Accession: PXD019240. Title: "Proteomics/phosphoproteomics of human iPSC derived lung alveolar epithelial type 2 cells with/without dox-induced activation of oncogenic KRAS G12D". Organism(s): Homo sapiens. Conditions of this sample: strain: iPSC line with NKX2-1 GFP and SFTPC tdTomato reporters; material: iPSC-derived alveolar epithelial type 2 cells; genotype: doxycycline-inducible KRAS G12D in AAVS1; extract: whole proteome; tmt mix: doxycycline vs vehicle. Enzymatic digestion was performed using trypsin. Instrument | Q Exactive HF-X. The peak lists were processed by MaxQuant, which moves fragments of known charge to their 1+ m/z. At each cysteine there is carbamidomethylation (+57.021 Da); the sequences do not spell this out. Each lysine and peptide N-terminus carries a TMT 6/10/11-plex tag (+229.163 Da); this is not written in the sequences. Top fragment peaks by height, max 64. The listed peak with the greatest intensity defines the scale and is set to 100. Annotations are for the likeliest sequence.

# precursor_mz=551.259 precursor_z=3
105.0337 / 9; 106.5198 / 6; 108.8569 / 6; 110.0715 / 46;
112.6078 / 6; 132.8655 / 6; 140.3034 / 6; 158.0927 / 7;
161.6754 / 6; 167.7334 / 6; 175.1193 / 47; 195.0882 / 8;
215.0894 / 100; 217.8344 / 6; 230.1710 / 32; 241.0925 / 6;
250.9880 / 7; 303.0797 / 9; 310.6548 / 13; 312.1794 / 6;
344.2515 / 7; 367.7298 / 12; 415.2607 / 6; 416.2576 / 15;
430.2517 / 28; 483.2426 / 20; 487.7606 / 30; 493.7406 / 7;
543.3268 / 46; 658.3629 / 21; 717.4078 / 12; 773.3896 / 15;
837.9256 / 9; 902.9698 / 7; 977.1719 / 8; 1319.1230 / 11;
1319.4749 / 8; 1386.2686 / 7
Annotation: 175.1193 (y1), 312.1794 (y2), 483.2426 (y4), 310.6548 (y5²⁺), 430.2517 (b2), 658.3629 (b4), 773.3896 (b5), 158.0927 (y1-NH3), 195.0882 (internal GH), 110.0715 (H immonium), 230.1710 (tag ion)
Suggested sequence: AELDDSDGHGNHR (near certain, 99%)
PTMs: only the fixed ones
Molecular formula: C63[13C]4H103N22[15N]O26
Bond coverage: 7 of 12
Source protein: Solute carrier family 12 member 4 (SLC12A4, Q9UP95)
Order taken from the database: A1-E2, L3-D4, S6-G8, G10-N11